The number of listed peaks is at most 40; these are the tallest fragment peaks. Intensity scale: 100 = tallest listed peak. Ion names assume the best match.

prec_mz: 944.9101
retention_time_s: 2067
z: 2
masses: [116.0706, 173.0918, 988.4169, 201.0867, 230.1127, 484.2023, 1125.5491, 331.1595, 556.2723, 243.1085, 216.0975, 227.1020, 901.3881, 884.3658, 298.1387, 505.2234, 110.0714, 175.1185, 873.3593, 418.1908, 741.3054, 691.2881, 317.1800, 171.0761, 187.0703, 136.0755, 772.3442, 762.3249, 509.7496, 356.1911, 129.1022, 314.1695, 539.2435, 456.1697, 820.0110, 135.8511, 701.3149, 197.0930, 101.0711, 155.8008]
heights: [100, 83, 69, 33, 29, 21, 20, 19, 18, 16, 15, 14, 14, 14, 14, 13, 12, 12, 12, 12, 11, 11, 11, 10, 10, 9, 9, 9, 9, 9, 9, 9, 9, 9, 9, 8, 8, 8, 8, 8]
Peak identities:
116.0706,y1
173.0918,y2
230.1127,y3
331.1595,y4
418.1908,y5
505.2234,y6
691.2881,y8
762.3249,y9
988.4169,y11
201.0867,b2
314.1695,b3
556.2723,b5
772.3442,b7
901.3881,b8
873.3593,y10-H2O
539.2435,b5-NH3
884.3658,b8-NH3
187.0703,internal GE
216.0975,internal QS
227.1020,internal EP
243.1085,internal NQ
298.1387,internal PEA
356.1911,internal LNQ
484.2023,internal PEAGE
101.0711,Q immonium
Possible peptides: {"AELNQSEEPEAGESSTGGP": "99%"}
Elemental formula: C75H117N21O36 | Precursor error: +4.6 ppm | Protein match: Advanced glycosylation end product-specific receptor (AGER, Q15109) | Location: 386-404 | Organism: Homo sapiens | Precursor neutral mass: 1887.806 Da

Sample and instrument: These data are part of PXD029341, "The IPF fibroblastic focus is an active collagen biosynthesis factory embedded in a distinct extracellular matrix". Origin (species): Homo sapiens. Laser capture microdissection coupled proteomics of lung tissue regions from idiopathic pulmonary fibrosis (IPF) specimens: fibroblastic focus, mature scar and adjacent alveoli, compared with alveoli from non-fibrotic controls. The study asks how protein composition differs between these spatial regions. Experimental condition: material: lung tissue, laser capture microdissected; clinical group: non-fibrotic control. Digestion of the proteins employed trypsin. Spectra were recorded on Q Exactive HF using HCD fragmentation.